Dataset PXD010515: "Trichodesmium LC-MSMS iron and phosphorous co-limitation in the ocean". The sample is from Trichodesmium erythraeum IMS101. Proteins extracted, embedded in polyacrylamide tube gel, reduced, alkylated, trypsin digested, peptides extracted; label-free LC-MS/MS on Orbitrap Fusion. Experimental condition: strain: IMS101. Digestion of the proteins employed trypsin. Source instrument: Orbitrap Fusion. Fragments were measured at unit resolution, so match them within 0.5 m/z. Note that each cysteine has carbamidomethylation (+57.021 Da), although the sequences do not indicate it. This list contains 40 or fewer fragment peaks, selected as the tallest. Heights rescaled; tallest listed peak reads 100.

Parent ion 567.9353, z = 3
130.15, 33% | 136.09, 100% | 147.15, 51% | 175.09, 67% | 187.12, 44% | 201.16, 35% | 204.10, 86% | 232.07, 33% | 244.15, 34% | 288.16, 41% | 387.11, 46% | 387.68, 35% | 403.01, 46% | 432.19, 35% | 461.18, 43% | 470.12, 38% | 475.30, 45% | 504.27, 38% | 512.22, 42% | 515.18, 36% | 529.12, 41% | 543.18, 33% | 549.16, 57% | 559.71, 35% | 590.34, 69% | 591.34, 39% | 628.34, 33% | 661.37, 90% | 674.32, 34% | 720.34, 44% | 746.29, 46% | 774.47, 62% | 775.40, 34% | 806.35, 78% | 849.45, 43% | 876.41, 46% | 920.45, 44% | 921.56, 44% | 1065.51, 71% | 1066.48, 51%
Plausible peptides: {"CAGNYAGSFLADKEAK": "99%"}
Chemical formula: C73H112N20O25S
Precursor mass error: +0.7 ppm
Backbone bonds with an ion: 8 of 15
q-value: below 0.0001
Protein: branched-chain-amino-acid transaminase (Tery_0889, Q117N4)
Location: 197-212
Taxon: Trichodesmium erythraeum
Residues the ladder does not order: C1-A2, G3-A6, G7-S8, K13-A15
Annotated peaks: [(136.09, "imm Y"), (661.37, "y6"), (204.10, "a2"), (1065.51, "y10"), (590.34, "y5"), (774.47, "y7"), (147.15, "y1"), (1066.48, "y10 iso1"), (475.30, "y4"), (921.56, "y8"), (461.18, "y8 2+"), (775.40, "y7 iso1"), (232.07, "b2")]